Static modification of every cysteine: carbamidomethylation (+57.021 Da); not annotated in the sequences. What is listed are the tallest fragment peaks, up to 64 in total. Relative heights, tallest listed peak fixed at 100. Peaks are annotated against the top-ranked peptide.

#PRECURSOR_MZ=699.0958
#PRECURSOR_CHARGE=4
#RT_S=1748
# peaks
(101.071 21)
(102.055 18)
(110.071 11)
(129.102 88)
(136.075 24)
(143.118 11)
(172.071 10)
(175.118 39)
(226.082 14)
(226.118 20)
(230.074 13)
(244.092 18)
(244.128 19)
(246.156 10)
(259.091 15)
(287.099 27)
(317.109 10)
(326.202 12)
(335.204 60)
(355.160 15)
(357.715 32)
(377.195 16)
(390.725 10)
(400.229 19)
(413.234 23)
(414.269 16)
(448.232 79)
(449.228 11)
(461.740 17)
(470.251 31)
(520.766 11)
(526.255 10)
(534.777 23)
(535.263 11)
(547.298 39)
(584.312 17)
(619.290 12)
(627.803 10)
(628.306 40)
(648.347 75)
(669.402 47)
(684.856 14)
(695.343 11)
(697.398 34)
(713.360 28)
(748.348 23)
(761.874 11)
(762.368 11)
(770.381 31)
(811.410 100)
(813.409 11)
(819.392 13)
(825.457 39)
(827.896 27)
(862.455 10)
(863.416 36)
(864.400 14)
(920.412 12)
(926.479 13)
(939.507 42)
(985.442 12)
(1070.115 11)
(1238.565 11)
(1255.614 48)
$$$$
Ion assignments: 101.071 (Imm-Q), 102.055 (Imm-E), 136.075 (Imm-Y), 172.071 (NG internal), 175.118 (y1), 226.082 (NE-H2O internal), 226.118 (b2-H2O), 230.074 (DN internal), 244.092 (NE internal), 244.128 (b2), 246.156 (y2), 287.099 (DNG internal), 317.109 (SND internal), 377.195 (y3), 400.229 (b3), 413.234 (b7++), 448.232 (y4), 461.740 (b8-NH3++), 470.251 (b8++), 526.255 (b9-NH3++), 534.777 (b9++), 547.298 (y5), 584.312 (b5), 619.290 (b11-NH3++), 627.803 (b11++), 628.306 (y11++), 648.347 (y6), 669.402 (a6), 684.856 (y12++), 697.398 (b6), 713.360 (y13++), 761.874 (y14-NH3++), 762.368 (y14-NH3++ isotope), 770.381 (y14++), 811.410 (y7), 813.409 (b15++), 819.392 (y15-NH3++), 825.457 (b7), 827.896 (y15++), 863.416 (y16++), 939.507 (b8), 1238.565 (y11-NH3), 1255.614 (y11)
Suggested sequence: DKRPSIQNEADNGLSNDKYTVAMAR
Match probability: 0.99
Modified residues: none; Formula: C115H189N37O42S; Mass error: +1.1 ppm; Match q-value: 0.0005; Residues whose order the peaks leave open: D1-K2, P4-S5, N16-K18

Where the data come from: The sample was digested using trypsin. Mass spectrometer LTQ Orbitrap Velos, fragmentation HCD.